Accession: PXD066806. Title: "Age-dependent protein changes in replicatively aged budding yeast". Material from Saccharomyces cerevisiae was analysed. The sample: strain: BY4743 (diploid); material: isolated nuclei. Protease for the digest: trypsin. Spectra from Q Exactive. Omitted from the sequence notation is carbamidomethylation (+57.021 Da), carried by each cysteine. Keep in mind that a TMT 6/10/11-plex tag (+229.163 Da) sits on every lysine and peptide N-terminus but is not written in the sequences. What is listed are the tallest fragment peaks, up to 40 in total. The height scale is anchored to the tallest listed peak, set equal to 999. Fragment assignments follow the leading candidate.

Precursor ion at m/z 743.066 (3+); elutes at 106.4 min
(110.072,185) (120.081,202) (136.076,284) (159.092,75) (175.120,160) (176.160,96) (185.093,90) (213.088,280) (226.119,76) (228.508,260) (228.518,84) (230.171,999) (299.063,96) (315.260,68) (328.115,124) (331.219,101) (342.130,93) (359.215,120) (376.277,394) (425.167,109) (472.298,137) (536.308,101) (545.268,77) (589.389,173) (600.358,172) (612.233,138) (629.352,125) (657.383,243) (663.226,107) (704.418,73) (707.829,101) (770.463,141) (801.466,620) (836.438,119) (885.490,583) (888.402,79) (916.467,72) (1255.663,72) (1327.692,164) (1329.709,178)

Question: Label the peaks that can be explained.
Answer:
  376.277 y1 +K
  589.389 y3 +NV
  704.418 y4 +D
  801.466 y5 +P
  359.215 b1 +E
  472.298 b2 +L
  600.358 b3 +Q
  657.383 b4 +G
  770.463 b5 +I
  885.490 b6 +D
  331.219 a1
  328.115 int DPD
  342.130 int PDE
  230.171 cleaved tag

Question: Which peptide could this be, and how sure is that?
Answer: ELQGIDPDETVPDNVK
How sure: 99%

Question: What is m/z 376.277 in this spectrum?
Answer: The ion y1 gives the peak at m/z 376.277; it corresponds to the last residue (K), charge 1+.

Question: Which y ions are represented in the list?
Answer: y1, y3, y4 and y5.